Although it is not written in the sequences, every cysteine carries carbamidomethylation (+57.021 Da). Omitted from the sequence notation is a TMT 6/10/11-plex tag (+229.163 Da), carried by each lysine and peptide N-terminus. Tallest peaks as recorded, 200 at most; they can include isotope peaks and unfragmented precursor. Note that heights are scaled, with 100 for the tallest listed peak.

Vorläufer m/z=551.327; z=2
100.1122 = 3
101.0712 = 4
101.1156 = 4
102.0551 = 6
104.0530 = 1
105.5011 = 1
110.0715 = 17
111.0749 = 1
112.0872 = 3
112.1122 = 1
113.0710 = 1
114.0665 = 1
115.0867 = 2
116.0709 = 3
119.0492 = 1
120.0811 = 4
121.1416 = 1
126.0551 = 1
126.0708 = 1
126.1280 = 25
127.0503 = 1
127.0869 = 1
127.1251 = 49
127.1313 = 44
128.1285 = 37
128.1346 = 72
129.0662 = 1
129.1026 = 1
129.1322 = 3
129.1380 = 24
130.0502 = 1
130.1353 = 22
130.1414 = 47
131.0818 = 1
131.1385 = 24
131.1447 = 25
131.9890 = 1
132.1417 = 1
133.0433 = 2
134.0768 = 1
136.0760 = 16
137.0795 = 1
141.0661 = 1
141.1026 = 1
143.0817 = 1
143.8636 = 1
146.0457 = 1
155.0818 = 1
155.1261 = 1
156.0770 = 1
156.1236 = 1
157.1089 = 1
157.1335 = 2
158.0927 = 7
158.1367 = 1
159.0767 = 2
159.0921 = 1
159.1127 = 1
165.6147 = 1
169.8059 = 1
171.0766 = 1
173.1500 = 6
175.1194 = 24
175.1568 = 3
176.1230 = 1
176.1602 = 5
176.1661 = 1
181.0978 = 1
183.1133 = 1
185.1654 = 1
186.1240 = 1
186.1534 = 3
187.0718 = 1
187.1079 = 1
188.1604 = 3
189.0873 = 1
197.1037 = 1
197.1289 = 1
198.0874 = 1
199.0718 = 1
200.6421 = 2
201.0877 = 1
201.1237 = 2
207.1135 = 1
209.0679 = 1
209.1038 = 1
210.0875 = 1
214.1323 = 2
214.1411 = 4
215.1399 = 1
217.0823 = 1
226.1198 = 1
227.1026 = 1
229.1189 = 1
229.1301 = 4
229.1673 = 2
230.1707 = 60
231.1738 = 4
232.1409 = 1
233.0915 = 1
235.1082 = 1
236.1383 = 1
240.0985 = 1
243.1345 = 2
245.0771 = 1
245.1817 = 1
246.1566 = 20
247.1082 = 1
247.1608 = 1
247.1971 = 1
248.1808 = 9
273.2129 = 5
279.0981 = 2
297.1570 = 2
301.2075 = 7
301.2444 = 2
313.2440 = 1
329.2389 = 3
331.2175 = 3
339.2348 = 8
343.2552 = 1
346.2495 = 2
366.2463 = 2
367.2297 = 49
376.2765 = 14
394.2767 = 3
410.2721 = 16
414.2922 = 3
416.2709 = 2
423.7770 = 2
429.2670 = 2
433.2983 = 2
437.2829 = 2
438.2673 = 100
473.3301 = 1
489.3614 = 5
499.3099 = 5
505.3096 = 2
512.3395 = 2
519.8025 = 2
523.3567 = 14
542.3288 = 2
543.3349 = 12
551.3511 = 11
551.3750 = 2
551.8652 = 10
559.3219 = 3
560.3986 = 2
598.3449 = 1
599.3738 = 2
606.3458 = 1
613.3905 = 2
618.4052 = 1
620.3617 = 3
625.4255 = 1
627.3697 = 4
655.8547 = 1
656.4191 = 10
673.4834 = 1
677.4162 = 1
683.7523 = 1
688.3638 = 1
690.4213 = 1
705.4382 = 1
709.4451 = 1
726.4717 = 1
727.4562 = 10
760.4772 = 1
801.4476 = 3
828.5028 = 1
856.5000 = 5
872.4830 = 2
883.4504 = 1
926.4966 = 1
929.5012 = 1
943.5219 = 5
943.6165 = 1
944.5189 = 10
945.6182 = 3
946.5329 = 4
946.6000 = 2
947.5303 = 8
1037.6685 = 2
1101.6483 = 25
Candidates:
1. ALELAEAR - very strong
PTMs: only the fixed ones
Formula: C45[13C]4H85N12[15N]O15
Calculated mass: 1100.6393 Da
Bonds covered: 7 of 7
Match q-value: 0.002
Source protein: TMF-regulated nuclear protein 1 (TRNP1, Q6NT89)
Organism: Homo sapiens
Observed mass: 1100.639 Da
Residues the ladder does not order: none
Fragment assignments:
m/z 102.0551: imm(E)
m/z 112.0872: imm(R-NH3)
m/z 126.1280: reporter ion
m/z 127.1251: reporter ion
m/z 127.1313: reporter ion
m/z 128.1285: reporter ion
m/z 128.1346: reporter ion
m/z 129.1322: reporter ion
m/z 129.1380: reporter ion
m/z 130.1353: reporter ion
m/z 130.1414: reporter ion
m/z 131.1385: reporter ion
m/z 131.1447: reporter ion
m/z 132.1417: reporter ion M+1
m/z 157.1089: y1-H2O
m/z 158.0927: y1-NH3
m/z 175.1194: y1
m/z 176.1230: y1 M+1
m/z 229.1301: y2-NH3
m/z 230.1707: whole tag
m/z 231.1738: whole tag M+1
m/z 246.1566: y2
m/z 247.1608: y2 M+1
m/z 273.2129: a1
m/z 301.2075: b1
m/z 414.2922: b2
m/z 543.3349: b3
m/z 559.3219: y5
m/z 656.4191: b4
m/z 688.3638: y6
m/z 709.4451: b5-H2O
m/z 727.4562: b5
m/z 801.4476: y7
m/z 828.5028: a6
m/z 856.5000: b6
m/z 1101.6483: precursor

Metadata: Biological source: Homo sapiens. The sample: material: esophageal biopsy; multiplexed: Barrett's esophagus, paired adjacent normal and non-Barrett's control biopsies. Protease used: trypsin. The instrument in this experiment was Q Exactive HF-X. These are deconvoluted peaks, so an ion of higher charge, the precursor included, can appear at its 1+ m/z.